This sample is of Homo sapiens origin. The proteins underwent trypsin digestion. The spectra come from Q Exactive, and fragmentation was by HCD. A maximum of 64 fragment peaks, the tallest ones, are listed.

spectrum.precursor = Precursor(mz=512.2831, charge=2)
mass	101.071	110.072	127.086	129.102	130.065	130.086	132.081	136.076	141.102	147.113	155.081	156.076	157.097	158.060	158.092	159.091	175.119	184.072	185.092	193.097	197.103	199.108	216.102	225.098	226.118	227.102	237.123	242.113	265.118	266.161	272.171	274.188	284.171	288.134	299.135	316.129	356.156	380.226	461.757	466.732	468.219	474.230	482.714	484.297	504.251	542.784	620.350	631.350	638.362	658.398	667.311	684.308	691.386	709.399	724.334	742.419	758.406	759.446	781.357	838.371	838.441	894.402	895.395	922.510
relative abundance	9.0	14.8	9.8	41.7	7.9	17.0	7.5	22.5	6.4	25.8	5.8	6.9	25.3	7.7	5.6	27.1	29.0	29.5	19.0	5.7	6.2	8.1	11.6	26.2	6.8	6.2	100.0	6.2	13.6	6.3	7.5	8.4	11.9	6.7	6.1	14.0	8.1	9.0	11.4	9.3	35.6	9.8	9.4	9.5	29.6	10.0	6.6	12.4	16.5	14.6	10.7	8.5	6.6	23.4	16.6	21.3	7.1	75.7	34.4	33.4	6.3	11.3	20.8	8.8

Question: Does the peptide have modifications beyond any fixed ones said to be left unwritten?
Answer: No, there is none to report.

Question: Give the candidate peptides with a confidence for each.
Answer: TYTLRNQK
Probability: 95%

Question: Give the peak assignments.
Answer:
- immonium Q, 101.071
- y1-H2O, 129.102
- y1-NH3, 130.086
- immonium Y, 136.076
- y1, 147.113
- a2, 237.123
- b2, 265.118
- y6++, 380.226
- y7++, 461.757
- y5, 658.398
- y6-NH3, 742.419
- y6, 759.446
- y7, 922.510

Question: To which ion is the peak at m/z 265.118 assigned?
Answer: Ion b2 is the peak at m/z 265.118: the first 2 residues (TY), charge 1+.

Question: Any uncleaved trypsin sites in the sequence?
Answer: After R5; 1 in total.

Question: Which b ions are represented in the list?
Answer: b2.